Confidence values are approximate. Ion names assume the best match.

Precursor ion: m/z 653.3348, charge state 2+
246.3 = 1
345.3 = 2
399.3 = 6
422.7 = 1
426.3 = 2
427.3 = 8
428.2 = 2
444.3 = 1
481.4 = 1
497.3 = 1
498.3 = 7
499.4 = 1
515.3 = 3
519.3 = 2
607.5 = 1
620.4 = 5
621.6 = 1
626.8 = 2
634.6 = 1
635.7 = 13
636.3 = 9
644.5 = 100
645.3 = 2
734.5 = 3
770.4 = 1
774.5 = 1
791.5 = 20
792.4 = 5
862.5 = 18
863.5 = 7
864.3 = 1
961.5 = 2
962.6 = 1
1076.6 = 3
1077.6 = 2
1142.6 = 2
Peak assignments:
m/z 519.3: y5
m/z 620.4: y6
m/z 734.5: y7
m/z 791.5: y8
m/z 862.5: y9
m/z 1076.6: y11
m/z 444.3: b4
m/z 515.3: b5
m/z 427.3: b4-NH3
m/z 497.3: b5-H2O
m/z 498.3: b5-NH3
m/z 1142.6: b12-NH3
m/z 644.5: parent-H2O++
m/z 428.2: b4-NH3 13C
m/z 499.4: b5-NH3 13C
m/z 621.6: y6 13C
m/z 792.4: y8 13C
m/z 863.5: y9 13C
m/z 1077.6: y11 13C
Ranking:
1. QTDVAGNTSSVVK - 99%
Molecular formula: C53H92N16O22; Calculated monoisotopic mass: 1304.6572 Da; Error: -1.7 ppm; Backbone bonds with an ion: 6 of 12; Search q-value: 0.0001; Observed mass: 1304.655 Da; Order not shown by the fragments: Q1-T2, D3-V4, S9-K13

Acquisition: Species in the dataset: Bathymodiolus thermophilus and Bathymodiolus azoricus. Sample details: material: gill tissue. Digestion protease: trypsin. Fragment tolerance: 0.5 m/z.